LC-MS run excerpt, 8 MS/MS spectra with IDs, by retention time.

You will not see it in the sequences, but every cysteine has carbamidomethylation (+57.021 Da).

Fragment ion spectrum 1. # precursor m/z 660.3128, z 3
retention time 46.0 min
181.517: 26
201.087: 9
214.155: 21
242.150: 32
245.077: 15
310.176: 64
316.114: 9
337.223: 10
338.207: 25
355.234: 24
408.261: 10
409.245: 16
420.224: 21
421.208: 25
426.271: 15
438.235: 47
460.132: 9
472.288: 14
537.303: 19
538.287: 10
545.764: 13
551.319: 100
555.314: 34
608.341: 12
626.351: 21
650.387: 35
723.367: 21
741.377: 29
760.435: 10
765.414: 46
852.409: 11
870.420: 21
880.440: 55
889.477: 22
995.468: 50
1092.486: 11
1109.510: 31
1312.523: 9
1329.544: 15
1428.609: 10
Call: QILAEADENDDDVIQYK
Reliability: 99%
Monoisotopic mass: 1977.9167 Da | Bonds covered: 14 of 16 | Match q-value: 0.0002
What each peak is:
181.517: 26 n/a
201.087: 9 internal AE
214.155: 21 a2
242.150: 32 b2
245.077: 15 internal DE
310.176: 64 y2
316.114: 9 internal EAD
337.223: 10 b3-H2O
338.207: 25 b3-NH3
355.234: 24 b3
408.261: 10 b4-H2O
409.245: 16 b4-NH3
420.224: 21 y3-H2O
421.208: 25 y3-NH3
426.271: 15 b4
438.235: 47 y3
460.132: 9 internal NDDD
472.288: 14 n/a
537.303: 19 b5-H2O
538.287: 10 b5-NH3
545.764: 13 n/a
551.319: 100 y4
555.314: 34 b5
608.341: 12 b6-H2O
626.351: 21 b6
650.387: 35 y5
723.367: 21 b7-H2O
741.377: 29 b7
760.435: 10 n/a
765.414: 46 y6
852.409: 11 b8-H2O
870.420: 21 b8
880.440: 55 y7
889.477: 22 n/a
995.468: 50 y8
1092.486: 11 y9-NH3
1109.510: 31 y9
1312.523: 9 b12-NH3
1329.544: 15 b12
1428.609: 10 b13

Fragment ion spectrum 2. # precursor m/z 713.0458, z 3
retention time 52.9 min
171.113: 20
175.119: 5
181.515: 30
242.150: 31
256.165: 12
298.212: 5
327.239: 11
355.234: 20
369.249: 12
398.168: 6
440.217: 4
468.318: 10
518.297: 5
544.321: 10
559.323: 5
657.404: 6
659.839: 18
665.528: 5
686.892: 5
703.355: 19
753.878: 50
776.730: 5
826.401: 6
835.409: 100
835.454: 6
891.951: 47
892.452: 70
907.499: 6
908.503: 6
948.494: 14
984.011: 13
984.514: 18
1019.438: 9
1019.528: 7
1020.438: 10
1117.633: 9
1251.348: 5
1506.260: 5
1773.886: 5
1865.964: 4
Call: VAALLYTSPNNPLGTMYRR
Reliability: 99%
Monoisotopic mass: 2136.1150 Da | Bonds covered: 9 of 18 | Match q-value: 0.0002 | Protein match: Aminotransferase class I/classII large domain-containing protein (CHLRE_06g306400v5, A0A2K3DRG3) | Location: 171-189
What each peak is:
171.113: 20 b2
175.119: 5 y1
181.515: 30 n/a
242.150: 31 b3
256.165: 12 internal AAL
298.212: 5 internal ALL
327.239: 11 a4
355.234: 20 b4
369.249: 12 internal AALL
398.168: 6 n/a
440.217: 4 n/a
468.318: 10 b5
518.297: 5 n/a
544.321: 10 n/a
559.323: 5 n/a
657.404: 6 n/a
659.839: 18 y11++
665.528: 5 n/a
686.892: 5 n/a
703.355: 19 y12++
753.878: 50 y13++
776.730: 5 n/a
826.401: 6 y14-H2O++
835.409: 100 y14++
835.454: 6 n/a
891.951: 47 y15++
892.452: 70 y15++ iso1
907.499: 6 n/a
908.503: 6 n/a
948.494: 14 y16++
984.011: 13 y17++
984.514: 18 y17++ iso1
1019.438: 9 n/a
1019.528: 7 y18++
1020.438: 10 n/a
1117.633: 9 n/a
1251.348: 5 n/a
1506.260: 5 n/a
1773.886: 5 n/a
1865.964: 4 n/a
Probably mixed in: HMPGAPGAGDQPLSYLGVNVR/3 at m/z 712.69, with y5 544.321, y6 657.404, y8 907.499, b11 1019.438, y10 1117.633

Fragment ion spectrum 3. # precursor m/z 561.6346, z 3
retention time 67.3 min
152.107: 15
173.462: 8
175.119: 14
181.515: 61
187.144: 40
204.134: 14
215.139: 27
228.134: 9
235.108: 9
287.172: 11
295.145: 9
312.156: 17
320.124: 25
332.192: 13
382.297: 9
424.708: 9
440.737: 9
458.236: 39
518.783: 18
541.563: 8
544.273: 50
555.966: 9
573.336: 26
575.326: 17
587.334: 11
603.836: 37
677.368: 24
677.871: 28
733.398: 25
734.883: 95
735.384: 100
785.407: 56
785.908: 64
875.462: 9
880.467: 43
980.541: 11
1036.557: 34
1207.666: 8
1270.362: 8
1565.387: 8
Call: LTDFGLGVFFKPGER
Reliability: 99%
Monoisotopic mass: 1681.8828 Da | Bonds covered: 10 of 14 | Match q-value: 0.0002 | Protein match: Calcium-dependent protein kinase (CrCDPK1, A8IHF4) | Location: 170-184
What each peak is:
152.107: 15 n/a
173.462: 8 n/a
175.119: 14 y1
181.515: 61 n/a
187.144: 40 a2
204.134: 14 n/a
215.139: 27 b2
228.134: 9 internal GLG
235.108: 9 n/a
287.172: 11 n/a
295.145: 9 internal FF
312.156: 17 b3-H2O
320.124: 25 internal DFG
332.192: 13 n/a
382.297: 9 n/a
424.708: 9 n/a
440.737: 9 y7++
458.236: 39 y4
518.783: 18 y9++
541.563: 8 n/a
544.273: 50 n/a
555.966: 9 n/a
573.336: 26 n/a
575.326: 17 y10++
587.334: 11 n/a
603.836: 37 y11++
677.368: 24 y12++
677.871: 28 y12++ iso1
733.398: 25 y6
734.883: 95 y13++
735.384: 100 y13++ iso1
785.407: 56 y14++
785.908: 64 y14++ iso1
875.462: 9 n/a
880.467: 43 y7
980.541: 11 n/a
1036.557: 34 y9
1207.666: 8 n/a
1270.362: 8 n/a
1565.387: 8 n/a

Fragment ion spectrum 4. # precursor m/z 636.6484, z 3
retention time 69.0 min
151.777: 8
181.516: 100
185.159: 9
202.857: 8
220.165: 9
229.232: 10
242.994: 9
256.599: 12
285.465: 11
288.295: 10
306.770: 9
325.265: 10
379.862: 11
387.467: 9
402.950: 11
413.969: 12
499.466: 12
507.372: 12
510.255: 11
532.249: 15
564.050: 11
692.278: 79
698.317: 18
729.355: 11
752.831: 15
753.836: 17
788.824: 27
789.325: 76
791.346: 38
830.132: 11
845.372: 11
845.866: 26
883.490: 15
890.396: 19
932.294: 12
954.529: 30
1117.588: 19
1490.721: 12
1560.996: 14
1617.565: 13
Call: LPYLPLADAYVCENGGR
Reliability: 90%
Monoisotopic mass: 1906.9247 Da | Bonds covered: 5 of 16 | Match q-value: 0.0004 | Protein match: Sucrose phosphatase-like domain-containing protein (CHLRE_09g396500v5, A0A2K3DD66) | Location: 77-93
What each peak is:
151.777: 8 n/a
181.516: 100 n/a
185.159: 9 n/a
202.857: 8 n/a
220.165: 9 n/a
229.232: 10 n/a
242.994: 9 n/a
256.599: 12 n/a
285.465: 11 n/a
288.295: 10 n/a
306.770: 9 n/a
325.265: 10 n/a
379.862: 11 n/a
387.467: 9 n/a
402.950: 11 n/a
413.969: 12 n/a
499.466: 12 n/a
507.372: 12 n/a
510.255: 11 n/a
532.249: 15 y5
564.050: 11 n/a
692.278: 79 y6
698.317: 18 n/a
729.355: 11 n/a
752.831: 15 n/a
753.836: 17 n/a
788.824: 27 n/a
789.325: 76 n/a
791.346: 38 y7
830.132: 11 n/a
845.372: 11 n/a
845.866: 26 n/a
883.490: 15 b8
890.396: 19 n/a
932.294: 12 n/a
954.529: 30 b9
1117.588: 19 b10
1490.721: 12 n/a
1560.996: 14 n/a
1617.565: 13 n/a

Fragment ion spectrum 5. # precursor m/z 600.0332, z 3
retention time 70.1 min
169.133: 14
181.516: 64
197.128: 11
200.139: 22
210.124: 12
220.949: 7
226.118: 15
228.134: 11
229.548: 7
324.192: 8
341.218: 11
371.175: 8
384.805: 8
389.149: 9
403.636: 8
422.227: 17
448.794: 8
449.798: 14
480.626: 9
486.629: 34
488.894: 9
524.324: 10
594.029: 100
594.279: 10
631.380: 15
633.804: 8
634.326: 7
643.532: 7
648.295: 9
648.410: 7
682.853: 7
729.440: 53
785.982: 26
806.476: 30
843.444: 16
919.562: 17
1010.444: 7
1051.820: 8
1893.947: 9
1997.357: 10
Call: QVLPVVDKLGTAFALVK
Reliability: 90%
Monoisotopic mass: 1797.0764 Da | Bonds covered: 6 of 16 | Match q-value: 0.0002 | Protein match: Glycolipid transfer protein domain-containing protein (CHLRE_12g519450v5, A0A2K3D402) | Location: 32-48
What each peak is:
169.133: 14 internal PV-CO
181.516: 64 n/a
197.128: 11 internal PV
200.139: 22 a2
210.124: 12 b2-H2O
220.949: 7 n/a
226.118: 15 n/a
228.134: 11 b2
229.548: 7 n/a
324.192: 8 b3-NH3
341.218: 11 b3
371.175: 8 n/a
384.805: 8 n/a
389.149: 9 n/a
403.636: 8 n/a
422.227: 17 n/a
448.794: 8 n/a
449.798: 14 n/a
480.626: 9 n/a
486.629: 34 y14+++
488.894: 9 n/a
524.324: 10 y15+++
594.029: 100 parent-H2O+++
594.279: 10 n/a
631.380: 15 y12++
633.804: 8 n/a
634.326: 7 n/a
643.532: 7 n/a
648.295: 9 n/a
648.410: 7 y6
682.853: 7 n/a
729.440: 53 y14++
785.982: 26 y15++
806.476: 30 y8
843.444: 16 n/a
919.562: 17 y9
1010.444: 7 n/a
1051.820: 8 n/a
1893.947: 9 n/a
1997.357: 10 n/a

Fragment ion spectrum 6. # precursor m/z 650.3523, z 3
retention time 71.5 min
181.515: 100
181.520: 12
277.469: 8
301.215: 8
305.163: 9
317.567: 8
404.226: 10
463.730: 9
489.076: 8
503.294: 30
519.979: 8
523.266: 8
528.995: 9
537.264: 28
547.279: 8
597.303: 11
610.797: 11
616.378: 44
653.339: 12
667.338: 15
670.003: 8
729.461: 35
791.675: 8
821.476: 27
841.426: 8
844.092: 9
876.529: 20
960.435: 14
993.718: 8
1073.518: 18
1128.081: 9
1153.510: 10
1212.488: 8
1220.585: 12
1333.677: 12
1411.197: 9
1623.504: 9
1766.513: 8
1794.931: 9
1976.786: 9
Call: FCGLRPDNLFLLVQTR
Reliability: 90%
Monoisotopic mass: 1948.0353 Da | Bonds covered: 7 of 15 | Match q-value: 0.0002 | Protein match: Uncharacterized protein (CHLRE_01g045500v5, A0A2K3E7R0) | Location: 1148-1163
What each peak is:
181.515: 100 n/a
181.520: 12 n/a
277.469: 8 n/a
301.215: 8 n/a
305.163: 9 n/a
317.567: 8 n/a
404.226: 10 y3
463.730: 9 n/a
489.076: 8 n/a
503.294: 30 y4
519.979: 8 n/a
523.266: 8 n/a
528.995: 9 n/a
537.264: 28 b9++
547.279: 8 n/a
597.303: 11 n/a
610.797: 11 b10++
616.378: 44 y5
653.339: 12 n/a
667.338: 15 b11++
670.003: 8 n/a
729.461: 35 y6
791.675: 8 n/a
821.476: 27 y14++
841.426: 8 n/a
844.092: 9 n/a
876.529: 20 y7
960.435: 14 b8
993.718: 8 n/a
1073.518: 18 b9
1128.081: 9 n/a
1153.510: 10 n/a
1212.488: 8 n/a
1220.585: 12 b10
1333.677: 12 b11
1411.197: 9 n/a
1623.504: 9 n/a
1766.513: 8 n/a
1794.931: 9 n/a
1976.786: 9 n/a

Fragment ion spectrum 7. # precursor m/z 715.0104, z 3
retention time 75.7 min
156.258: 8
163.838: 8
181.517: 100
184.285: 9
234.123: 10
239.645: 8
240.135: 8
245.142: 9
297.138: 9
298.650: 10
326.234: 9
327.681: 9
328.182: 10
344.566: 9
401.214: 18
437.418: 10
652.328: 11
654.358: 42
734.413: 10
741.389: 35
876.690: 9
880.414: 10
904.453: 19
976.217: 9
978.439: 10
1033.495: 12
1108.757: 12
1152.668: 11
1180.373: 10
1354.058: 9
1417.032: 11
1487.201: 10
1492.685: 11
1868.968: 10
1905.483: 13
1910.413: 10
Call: NFYVENIVMEYSPGVPER
Reliability: 90%
Monoisotopic mass: 2142.0092 Da | Bonds covered: 6 of 17 | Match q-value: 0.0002 | Protein match: Methyltransferase FkbM domain-containing protein (CHLRE_02g103000v5, A0A2K3E2E2) | Location: 319-336
What each peak is:
156.258: 8 n/a
163.838: 8 n/a
181.517: 100 n/a
184.285: 9 n/a
234.123: 10 a2
239.645: 8 n/a
240.135: 8 n/a
245.142: 9 n/a
297.138: 9 n/a
298.650: 10 n/a
326.234: 9 n/a
327.681: 9 y6++
328.182: 10 n/a
344.566: 9 n/a
401.214: 18 y3
437.418: 10 n/a
652.328: 11 n/a
654.358: 42 y6
734.413: 10 n/a
741.389: 35 y7
876.690: 9 n/a
880.414: 10 b7
904.453: 19 y8
976.217: 9 n/a
978.439: 10 n/a
1033.495: 12 y9
1108.757: 12 n/a
1152.668: 11 n/a
1180.373: 10 n/a
1354.058: 9 n/a
1417.032: 11 n/a
1487.201: 10 n/a
1492.685: 11 n/a
1868.968: 10 n/a
1905.483: 13 n/a
1910.413: 10 n/a

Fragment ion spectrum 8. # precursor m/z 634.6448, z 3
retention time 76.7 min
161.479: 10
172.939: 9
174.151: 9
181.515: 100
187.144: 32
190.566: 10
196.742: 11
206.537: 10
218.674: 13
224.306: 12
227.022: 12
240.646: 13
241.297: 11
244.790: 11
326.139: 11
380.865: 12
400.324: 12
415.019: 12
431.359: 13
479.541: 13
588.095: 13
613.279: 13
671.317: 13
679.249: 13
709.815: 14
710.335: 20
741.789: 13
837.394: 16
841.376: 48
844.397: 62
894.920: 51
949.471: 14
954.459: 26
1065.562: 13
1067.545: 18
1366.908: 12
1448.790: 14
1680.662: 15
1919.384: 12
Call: ITDDFDKLLMDTFAEK
Reliability: 90%
Monoisotopic mass: 1900.9128 Da | Bonds covered: 6 of 15 | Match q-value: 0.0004
What each peak is:
161.479: 10 n/a
172.939: 9 n/a
174.151: 9 n/a
181.515: 100 n/a
187.144: 32 a2
190.566: 10 n/a
196.742: 11 n/a
206.537: 10 n/a
218.674: 13 n/a
224.306: 12 n/a
227.022: 12 n/a
240.646: 13 n/a
241.297: 11 n/a
244.790: 11 n/a
326.139: 11 n/a
380.865: 12 n/a
400.324: 12 n/a
415.019: 12 n/a
431.359: 13 n/a
479.541: 13 n/a
588.095: 13 n/a
613.279: 13 n/a
671.317: 13 n/a
679.249: 13 n/a
709.815: 14 n/a
710.335: 20 y6
741.789: 13 n/a
837.394: 16 n/a
841.376: 48 y7
844.397: 62 y14++
894.920: 51 y15++
949.471: 14 n/a
954.459: 26 y8
1065.562: 13 n/a
1067.545: 18 y9
1366.908: 12 n/a
1448.790: 14 n/a
1680.662: 15 n/a
1919.384: 12 n/a

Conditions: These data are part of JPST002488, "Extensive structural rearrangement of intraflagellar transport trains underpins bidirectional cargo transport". The sample was taken from Chlamydomonas reinhardtii. The study determines the structure of retrograde intraflagellar transport trains in Chlamydomonas cilia using cryo-electron tomography and in situ cross-linking mass spectrometry. Cilia from a temperature-sensitive dynein-2 mutant, shifted to the restrictive temperature to enrich retrograde trains, were cross-linked with DSSO during deciliation. Size-exclusion fractions of the digest were analysed by LC-MS in two independent preparations. Deciliated cilia cross-linked in situ with 1 mM DSSO, acetone precipitated, reduced, alkylated, digested with trypsin/LysC, C18 desalted, fractionated by Superdex 30 size exclusion chromatography; Orbitrap Eclipse LC-MS with FAIMS at several compensation voltages. Sample conditions: strain: CC-4422 (dhc1b-3, mt+); genotype: dhc1b-3 temperature-sensitive dynein-2 heavy chain mutant; material: cilia; treatment: 34 °C for 10 hours, in situ DSSO cross-linking; medium: Tris-acetate-phosphate (TAP); extract: DSSO cross-linked peptides, size exclusion chromatography fraction; fraction: SEC C4. Digested with trypsin. Spectra from Orbitrap Eclipse.